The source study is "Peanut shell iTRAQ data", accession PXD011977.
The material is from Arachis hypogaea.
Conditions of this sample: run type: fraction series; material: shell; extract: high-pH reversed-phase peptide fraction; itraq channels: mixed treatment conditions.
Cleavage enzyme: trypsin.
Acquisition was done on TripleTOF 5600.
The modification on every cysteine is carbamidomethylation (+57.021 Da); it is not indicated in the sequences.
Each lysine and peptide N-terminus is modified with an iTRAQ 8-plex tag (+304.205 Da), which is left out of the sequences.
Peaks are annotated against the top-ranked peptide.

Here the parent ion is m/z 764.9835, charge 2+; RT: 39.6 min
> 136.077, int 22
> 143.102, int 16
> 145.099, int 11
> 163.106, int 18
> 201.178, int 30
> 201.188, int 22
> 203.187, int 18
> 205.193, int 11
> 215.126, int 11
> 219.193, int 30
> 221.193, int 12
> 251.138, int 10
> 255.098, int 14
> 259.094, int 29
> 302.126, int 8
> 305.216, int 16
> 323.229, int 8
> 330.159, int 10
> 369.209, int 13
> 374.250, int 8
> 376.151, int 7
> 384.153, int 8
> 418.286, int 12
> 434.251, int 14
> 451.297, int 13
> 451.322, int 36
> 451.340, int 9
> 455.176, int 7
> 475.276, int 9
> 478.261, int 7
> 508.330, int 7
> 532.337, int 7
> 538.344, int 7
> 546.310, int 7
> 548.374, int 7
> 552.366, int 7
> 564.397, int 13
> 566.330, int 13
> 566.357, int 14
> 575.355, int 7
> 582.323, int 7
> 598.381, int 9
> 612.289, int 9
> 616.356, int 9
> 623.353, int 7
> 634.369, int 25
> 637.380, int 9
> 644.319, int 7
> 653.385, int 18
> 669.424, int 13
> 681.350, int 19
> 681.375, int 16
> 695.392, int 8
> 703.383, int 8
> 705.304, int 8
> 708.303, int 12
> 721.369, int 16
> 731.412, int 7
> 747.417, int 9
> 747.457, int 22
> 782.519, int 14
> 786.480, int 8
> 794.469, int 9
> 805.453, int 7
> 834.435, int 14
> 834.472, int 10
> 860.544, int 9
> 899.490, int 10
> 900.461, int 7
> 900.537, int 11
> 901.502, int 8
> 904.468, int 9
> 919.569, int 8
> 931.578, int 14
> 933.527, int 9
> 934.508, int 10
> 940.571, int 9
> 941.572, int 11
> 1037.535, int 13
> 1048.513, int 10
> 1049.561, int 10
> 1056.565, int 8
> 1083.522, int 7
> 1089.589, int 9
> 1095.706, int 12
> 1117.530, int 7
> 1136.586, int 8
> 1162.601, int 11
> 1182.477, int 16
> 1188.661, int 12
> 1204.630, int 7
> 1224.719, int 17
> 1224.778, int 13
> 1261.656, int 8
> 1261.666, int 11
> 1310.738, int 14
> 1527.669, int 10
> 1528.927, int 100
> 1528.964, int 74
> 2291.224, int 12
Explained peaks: 451.32 y1 +K; 598.38 y2 +F; 669.42 y3 +A; 782.52 y4 +L; 1095.71 y7 +SLL; 434.25 b1 +E; 634.37 b3 +SL; 747.46 b4 +L; 860.54 b5 +L; 931.58 b6 +A; 616.36 b3-H2O; 1528.96 precursor
Assignment: ESLLLAFK
Confidence: 90%
Modified residues: only the fixed ones; Chemical formula: C58[13C]14H121N15[15N]2O18; Error: +2.5 ppm; Explained intensity: 19%; Backbone bonds with an ion: 6 of 7; Observed mass: 1527.952 Da